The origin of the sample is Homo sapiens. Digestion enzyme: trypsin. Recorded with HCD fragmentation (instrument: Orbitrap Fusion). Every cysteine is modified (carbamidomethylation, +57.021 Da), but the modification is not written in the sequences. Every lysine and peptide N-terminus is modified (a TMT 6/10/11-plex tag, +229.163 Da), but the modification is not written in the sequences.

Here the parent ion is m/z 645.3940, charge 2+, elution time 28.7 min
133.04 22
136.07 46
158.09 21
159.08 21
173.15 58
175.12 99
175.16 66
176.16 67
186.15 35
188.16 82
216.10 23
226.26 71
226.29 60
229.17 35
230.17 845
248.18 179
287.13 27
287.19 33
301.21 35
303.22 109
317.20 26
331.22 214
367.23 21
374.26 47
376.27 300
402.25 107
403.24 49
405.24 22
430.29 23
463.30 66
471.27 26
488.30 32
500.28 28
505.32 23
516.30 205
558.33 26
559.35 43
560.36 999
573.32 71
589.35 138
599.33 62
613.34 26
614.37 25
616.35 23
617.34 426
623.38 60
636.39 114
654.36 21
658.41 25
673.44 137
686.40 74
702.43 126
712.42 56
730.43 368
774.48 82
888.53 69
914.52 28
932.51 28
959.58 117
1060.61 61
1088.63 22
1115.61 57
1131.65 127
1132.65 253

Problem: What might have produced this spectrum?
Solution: TANTLPSK
Certainty: confident

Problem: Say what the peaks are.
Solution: [(376.27, "y1"), (463.30, "y2"), (560.36, "y3"), (673.44, "y4"), (774.48, "y5"), (888.53, "y6"), (959.58, "y7"), (331.22, "b1"), (402.25, "b2"), (516.30, "b3"), (617.34, "b4"), (730.43, "b5"), (914.52, "b7"), (599.33, "b4-H2O"), (712.42, "b5-H2O"), (303.22, "a1"), (374.26, "a2"), (488.30, "a3"), (589.35, "a4"), (702.43, "a5"), (636.39, "parent-H2O(2+)"), (216.10, "internal-NT"), (287.13, "internal-ANT"), (230.17, "tag ion")]